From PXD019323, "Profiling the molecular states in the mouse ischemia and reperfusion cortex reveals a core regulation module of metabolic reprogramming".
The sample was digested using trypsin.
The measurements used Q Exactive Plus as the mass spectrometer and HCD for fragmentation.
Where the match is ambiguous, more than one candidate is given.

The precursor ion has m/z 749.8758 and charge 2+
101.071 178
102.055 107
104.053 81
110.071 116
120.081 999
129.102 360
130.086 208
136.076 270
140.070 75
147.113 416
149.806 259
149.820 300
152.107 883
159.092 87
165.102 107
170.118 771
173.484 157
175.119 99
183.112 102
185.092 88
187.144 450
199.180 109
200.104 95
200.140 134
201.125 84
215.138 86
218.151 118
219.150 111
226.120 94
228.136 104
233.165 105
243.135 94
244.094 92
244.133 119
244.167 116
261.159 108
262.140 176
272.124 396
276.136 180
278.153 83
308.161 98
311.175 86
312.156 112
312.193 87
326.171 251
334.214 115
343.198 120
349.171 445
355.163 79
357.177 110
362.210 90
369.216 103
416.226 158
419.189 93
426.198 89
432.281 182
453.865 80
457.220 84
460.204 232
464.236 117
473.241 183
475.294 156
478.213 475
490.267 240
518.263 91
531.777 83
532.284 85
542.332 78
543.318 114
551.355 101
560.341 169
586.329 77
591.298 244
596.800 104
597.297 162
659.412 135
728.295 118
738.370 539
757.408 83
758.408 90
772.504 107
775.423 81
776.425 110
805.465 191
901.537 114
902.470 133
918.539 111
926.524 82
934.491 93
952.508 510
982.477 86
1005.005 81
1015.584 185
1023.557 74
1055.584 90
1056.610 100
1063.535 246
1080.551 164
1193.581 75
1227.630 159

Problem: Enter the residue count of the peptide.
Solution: Its length is 12 residues.

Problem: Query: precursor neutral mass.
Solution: 1497.737 Da, i.e. (m/z − 1.00728) × 2.

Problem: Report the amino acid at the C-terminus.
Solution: K, that is, lysine.

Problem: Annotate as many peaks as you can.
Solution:
y1+ +K	147.11
y2+ +D	262.14
y3+ +S	349.17
y4+ +E	478.21
y5+ +I	591.30
y6+ +F	738.37
y7+ +K(hib)	952.51
y8+ +Q	1080.55
y9+ +F	1227.63
b3+ +GDV	272.12
b4+ +F	419.19
y1-H2O+	129.10
y1-NH3+	130.09
y4-H2O+	460.20
y7-H2O+	934.49
y8-NH3+	1063.54
y8-H2O++	531.78
a3+	244.13
int(K(hib)FI)	475.29
int(FQK(hib))	490.27
immonium Q	101.07
immonium E	102.06
immonium F	120.08

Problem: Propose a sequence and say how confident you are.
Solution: {"GDVFQK(hib)FIESDK": "90%"}

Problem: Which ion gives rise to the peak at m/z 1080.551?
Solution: That's y8+ at m/z 1080.551, in other words the last 8 residues (QKFIESDK), charge 1+.